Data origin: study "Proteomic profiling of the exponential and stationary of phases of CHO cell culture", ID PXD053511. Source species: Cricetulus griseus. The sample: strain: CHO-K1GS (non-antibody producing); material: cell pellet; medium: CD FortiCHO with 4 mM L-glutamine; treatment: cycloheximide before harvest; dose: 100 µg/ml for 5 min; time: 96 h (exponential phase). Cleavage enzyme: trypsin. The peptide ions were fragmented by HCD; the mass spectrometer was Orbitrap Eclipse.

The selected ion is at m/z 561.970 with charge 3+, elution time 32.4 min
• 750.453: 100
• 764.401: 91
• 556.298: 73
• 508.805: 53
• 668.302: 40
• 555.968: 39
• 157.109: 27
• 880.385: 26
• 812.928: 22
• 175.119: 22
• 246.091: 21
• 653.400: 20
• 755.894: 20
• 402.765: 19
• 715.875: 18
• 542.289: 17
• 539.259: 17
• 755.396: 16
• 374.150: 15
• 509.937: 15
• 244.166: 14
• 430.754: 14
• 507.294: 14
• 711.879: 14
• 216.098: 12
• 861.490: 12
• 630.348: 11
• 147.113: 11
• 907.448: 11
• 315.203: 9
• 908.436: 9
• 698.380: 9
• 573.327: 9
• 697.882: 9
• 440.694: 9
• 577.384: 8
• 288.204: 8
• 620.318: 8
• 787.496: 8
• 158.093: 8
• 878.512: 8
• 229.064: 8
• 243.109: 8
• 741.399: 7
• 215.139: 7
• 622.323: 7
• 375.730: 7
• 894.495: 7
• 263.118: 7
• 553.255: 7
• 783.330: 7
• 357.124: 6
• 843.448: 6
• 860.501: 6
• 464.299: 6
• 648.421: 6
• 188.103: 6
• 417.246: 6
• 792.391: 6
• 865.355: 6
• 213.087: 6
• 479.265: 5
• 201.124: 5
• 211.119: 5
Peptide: RPPLLARPDEGGYSR, 99%
Order not fixed by the main ion series: P3-L4
Explained peaks: y1+ (175.12), y5+ (539.26), y6+ (668.30), y7+ (783.33), y8+ (880.39), y8++ (440.69), y13++ (715.88), y14++ (764.40), y14+++ (509.94), b4+ (464.30), b5+ (577.38), b6+ (648.42), b7++ (402.77), b9++ (508.81), b10++ (573.33), b12++ (630.35), b13++ (711.88), b14++ (755.40), y1-H2O+ (157.11), y1-NH3+ (158.09), y14-NH3++ (755.89), b7-NH3+ (787.50), precursor-H2O+++ (555.97), precursor-NH3+++ (556.30), internal PD (213.09)